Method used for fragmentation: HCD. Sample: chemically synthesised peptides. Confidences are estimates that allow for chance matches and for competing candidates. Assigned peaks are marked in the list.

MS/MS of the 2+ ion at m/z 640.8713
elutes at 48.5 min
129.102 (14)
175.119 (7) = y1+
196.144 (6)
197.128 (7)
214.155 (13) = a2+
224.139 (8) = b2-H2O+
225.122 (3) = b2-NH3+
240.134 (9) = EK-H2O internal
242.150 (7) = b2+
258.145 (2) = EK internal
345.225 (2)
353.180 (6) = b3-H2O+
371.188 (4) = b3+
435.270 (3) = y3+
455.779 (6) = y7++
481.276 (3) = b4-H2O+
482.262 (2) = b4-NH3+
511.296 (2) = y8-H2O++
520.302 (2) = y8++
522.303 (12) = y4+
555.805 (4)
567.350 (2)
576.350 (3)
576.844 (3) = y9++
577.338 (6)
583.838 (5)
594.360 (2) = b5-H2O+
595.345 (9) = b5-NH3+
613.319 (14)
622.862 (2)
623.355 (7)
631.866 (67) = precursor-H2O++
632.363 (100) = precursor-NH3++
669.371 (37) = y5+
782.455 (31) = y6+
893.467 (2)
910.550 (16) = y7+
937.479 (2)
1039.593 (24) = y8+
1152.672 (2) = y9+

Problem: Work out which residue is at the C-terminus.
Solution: Arginine (R)

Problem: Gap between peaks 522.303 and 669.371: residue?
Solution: Gap 147.068: phenylalanine (F), residue mass 147.068.

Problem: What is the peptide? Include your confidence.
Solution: QLEKLFSFLR 0.99

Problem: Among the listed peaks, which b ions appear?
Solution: b2 and b3.

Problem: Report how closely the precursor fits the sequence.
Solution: The calculated m/z equals 640.8717; accordingly, the error equals -0.6 ppm.

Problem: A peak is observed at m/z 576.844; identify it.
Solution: m/z 576.844 corresponds to y9++, i.e. the last 9 residues (LEKLFSFLR), charge 2+.

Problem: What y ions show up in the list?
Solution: y1, y3, y4, y5, y6, y7, y8 and y9.